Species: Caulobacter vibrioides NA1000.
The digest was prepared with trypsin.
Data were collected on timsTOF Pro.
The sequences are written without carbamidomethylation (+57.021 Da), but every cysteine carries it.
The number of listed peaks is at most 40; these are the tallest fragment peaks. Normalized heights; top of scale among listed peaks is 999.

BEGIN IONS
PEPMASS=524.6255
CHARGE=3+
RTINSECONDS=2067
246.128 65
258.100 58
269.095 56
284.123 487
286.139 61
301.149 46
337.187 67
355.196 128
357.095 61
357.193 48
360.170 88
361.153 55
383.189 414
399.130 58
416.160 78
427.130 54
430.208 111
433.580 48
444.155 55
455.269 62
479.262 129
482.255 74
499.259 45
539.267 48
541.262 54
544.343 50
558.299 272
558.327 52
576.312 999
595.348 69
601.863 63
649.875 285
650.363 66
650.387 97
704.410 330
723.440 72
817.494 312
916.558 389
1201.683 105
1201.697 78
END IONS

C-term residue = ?
It is lysine (K).

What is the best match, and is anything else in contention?
LCPDAVVIKPNFAK
Probability correct: 0.99
Other possibilities: none in contention

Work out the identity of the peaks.
y4: 479.262
y5: 576.312
y6: 704.410
y7: 817.494
y8: 916.558
y11: 1201.697
y12^2: 649.875
a2: 246.128
internal-PDA: 284.123
internal-DAV: 286.139
internal-PNFA: 430.208
internal-CPDA: 444.155
internal-PDAVVI: 595.348

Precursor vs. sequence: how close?
The error is +0.3 ppm relative to the theoretical m/z of 524.6253.

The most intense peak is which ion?
Peak at m/z 576.312, assigned y5: the last 5 residues (PNFAK), charge 1+.